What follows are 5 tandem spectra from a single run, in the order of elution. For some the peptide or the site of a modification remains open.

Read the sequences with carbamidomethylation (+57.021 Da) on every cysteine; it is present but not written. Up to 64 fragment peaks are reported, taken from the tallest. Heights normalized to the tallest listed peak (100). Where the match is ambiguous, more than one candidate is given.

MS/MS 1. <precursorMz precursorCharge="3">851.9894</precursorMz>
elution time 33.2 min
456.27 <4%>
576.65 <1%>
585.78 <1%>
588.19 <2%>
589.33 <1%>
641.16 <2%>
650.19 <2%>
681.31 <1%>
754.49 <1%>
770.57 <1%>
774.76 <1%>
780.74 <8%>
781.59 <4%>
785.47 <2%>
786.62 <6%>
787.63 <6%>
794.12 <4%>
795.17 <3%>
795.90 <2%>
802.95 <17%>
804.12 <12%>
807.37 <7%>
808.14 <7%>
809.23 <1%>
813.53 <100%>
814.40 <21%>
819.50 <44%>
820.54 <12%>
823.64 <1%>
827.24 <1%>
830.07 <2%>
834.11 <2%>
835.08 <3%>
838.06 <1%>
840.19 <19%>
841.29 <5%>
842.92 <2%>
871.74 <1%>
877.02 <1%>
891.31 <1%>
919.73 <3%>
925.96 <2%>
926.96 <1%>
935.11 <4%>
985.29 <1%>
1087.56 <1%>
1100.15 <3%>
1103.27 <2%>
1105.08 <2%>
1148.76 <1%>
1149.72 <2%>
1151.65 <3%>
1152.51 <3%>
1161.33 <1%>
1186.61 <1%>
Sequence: EKAEEEGGSEEEGS(ph)DRS(ph)PQESK
Estimated probability: 45%
Could also be: EKAEEEGGSEEEGSDRS(ph)PQES(ph)K 30%; EKAEEEGGSEEEGS(ph)DRSPQES(ph)K 10%; EKAEEEGGS(ph)EEEGSDRS(ph)PQESK 10%
Matched peaks (top candidate):
y7++	456.27
y7-H3PO4 or b15-H2O++	813.53
y16++	919.73
b17-H3PO4++	935.11
y20-H3PO4++	1100.15
y10-H3PO4	1152.51

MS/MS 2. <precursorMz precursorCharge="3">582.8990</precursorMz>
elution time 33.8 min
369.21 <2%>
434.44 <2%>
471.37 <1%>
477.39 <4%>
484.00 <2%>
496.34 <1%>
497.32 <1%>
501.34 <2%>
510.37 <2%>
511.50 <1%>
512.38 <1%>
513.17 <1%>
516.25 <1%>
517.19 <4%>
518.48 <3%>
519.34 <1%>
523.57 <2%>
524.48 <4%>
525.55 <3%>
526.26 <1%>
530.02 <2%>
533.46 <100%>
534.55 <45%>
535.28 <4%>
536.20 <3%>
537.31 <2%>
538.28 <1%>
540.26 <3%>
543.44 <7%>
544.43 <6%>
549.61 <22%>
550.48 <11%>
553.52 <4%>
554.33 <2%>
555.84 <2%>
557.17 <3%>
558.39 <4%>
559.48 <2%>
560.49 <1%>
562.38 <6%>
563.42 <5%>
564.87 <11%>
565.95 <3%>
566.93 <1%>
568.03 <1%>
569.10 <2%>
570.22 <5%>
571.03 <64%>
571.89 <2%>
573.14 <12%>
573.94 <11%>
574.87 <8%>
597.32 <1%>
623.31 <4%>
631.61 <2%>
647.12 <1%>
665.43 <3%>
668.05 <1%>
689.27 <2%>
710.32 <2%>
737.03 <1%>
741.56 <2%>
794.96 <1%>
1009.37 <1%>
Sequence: ASDSGPSSSSSSSSS(ph)PPR
Estimated probability: 75%
Could also be: ASDSGPSSSSSSSS(ph)SPPR 5%
Matched peaks (top candidate):
y11-H3PO4++	524.48
y11++	573.14
y5	623.31
y13++	665.43
y6	710.32

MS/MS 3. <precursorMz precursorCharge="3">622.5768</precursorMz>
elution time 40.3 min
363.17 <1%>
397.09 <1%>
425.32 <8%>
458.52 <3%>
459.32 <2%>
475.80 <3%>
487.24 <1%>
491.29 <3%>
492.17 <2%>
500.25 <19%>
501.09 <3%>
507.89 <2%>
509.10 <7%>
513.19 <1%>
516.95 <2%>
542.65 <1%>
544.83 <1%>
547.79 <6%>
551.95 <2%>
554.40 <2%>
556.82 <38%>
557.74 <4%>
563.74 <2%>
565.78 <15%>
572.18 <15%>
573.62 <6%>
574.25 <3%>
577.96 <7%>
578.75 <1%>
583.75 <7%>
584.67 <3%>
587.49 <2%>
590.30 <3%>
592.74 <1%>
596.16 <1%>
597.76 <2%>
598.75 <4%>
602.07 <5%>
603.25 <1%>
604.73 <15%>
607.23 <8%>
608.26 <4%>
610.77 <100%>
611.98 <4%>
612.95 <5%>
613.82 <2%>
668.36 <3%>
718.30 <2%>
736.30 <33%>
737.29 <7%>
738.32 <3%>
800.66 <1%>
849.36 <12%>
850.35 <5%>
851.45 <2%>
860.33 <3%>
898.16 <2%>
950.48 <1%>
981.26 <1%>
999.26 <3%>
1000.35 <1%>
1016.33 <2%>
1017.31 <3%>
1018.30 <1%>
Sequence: ESSES(ph)TNTTIEDEDTK
Estimated probability: 35%
Could also be: ES(ph)SESTNTTIEDEDTK 30%; ESS(ph)ESTNTTIEDEDTK 25%; ESSEST(ph)NTTIEDEDTK 5%
Matched peaks (top candidate):
y8++	475.80
b9-H2O++	500.25
b10-H2O++	556.82
b10++	565.78
a5	572.18
y5	607.23
y5 isotope	608.26
y12-H3PO4++	668.36
y6	736.30
y6 isotope	737.29
y7	849.36
y7 isotope	850.35
b9	1017.31
b9 isotope	1018.30

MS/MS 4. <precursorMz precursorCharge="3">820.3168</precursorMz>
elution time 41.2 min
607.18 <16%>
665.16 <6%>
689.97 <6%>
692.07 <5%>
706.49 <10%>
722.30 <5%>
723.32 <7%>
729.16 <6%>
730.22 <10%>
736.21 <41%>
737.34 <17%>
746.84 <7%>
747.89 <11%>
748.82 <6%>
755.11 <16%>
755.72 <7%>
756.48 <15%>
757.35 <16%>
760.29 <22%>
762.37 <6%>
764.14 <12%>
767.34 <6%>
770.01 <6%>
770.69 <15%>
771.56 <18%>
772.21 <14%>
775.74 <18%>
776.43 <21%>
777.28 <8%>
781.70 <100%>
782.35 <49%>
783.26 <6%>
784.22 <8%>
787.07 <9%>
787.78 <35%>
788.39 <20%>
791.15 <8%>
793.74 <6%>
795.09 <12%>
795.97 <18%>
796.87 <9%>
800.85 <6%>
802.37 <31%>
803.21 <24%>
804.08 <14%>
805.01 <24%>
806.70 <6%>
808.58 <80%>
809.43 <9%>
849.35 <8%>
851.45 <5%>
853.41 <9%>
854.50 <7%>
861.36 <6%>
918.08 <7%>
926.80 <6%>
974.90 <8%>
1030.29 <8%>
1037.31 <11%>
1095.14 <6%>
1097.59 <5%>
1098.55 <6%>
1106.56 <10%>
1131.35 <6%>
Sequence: NDGVKESSES(ph)TNT(ph)TIEDEDTK
Estimated probability: 15%
Could also be: NDGVKESS(ph)ESTNT(ph)TIEDEDTK 10%; NDGVKESSES(ph)TNTT(ph)IEDEDTK 10%; NDGVKESS(ph)ES(ph)TNTTIEDEDTK 5%
Matched peaks (top candidate):
y5	607.18
b13-H3PO4++	706.49
b7	730.22
y6	736.21
y6 isotope	737.34
b13++	755.11
y20+++	782.35
prec-H3PO4+++	787.78
y7	849.35
b16++	926.80
y17++	1037.31
b19++ or y19-H2O++	1106.56
y9	1131.35

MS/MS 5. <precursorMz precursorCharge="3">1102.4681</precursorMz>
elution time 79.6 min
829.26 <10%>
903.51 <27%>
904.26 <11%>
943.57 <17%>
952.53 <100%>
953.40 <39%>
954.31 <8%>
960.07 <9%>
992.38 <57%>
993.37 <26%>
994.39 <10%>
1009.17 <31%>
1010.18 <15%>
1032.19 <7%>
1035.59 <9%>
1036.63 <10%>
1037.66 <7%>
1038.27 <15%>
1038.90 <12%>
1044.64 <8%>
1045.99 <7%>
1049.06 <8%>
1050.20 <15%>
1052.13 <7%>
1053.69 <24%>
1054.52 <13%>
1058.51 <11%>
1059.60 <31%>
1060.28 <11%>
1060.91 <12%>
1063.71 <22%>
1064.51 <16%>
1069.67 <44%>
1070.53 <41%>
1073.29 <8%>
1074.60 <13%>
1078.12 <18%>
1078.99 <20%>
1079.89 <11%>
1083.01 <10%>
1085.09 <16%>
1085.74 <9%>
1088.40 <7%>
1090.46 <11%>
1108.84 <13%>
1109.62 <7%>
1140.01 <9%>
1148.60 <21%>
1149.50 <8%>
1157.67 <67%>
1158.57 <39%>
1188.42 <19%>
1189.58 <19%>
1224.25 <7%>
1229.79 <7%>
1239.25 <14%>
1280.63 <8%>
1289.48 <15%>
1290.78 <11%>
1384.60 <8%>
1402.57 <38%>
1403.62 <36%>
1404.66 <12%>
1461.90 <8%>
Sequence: HFTEQWYPVTLPTGS(ph)GGSGGMGSGGGGGSGGGSGGK
Estimated probability: 20%
Could also be: HFTEQWYPVTLPTGSGGS(ph)GGMGSGGGGGSGGGSGGK 20%; HFTEQWYPVTLPTGSGGSGGMGSGGGGGS(ph)GGGSGGK 15%; HFTEQWYPVTLPTGSGGSGGMGSGGGGGSGGGS(ph)GGK 15%
Matched peaks (top candidate):
b6	829.26
y25++	952.53
b7	992.38
b7 isotope	993.37
y26++	1009.17
y27++	1059.60
prec-H3PO4+++	1069.67
y28++	1108.84
y29++	1157.67
b9	1188.42
y30++	1239.25
y18	1280.63
b10	1289.48
b11-H2O	1384.60
b11	1402.57
b11 isotope	1403.62

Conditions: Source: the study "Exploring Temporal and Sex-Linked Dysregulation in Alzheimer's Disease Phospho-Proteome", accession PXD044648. Organism of origin: Mus musculus. Sample conditions: material: hippocampus; time: 9 months of age; extract: TiO2-enriched phosphopeptides. The protease used was trypsin. For these measurements the instrument was LTQ Orbitrap Elite and fragmentation was done by CID. Fragment m/z values are accurate only to about 0.5.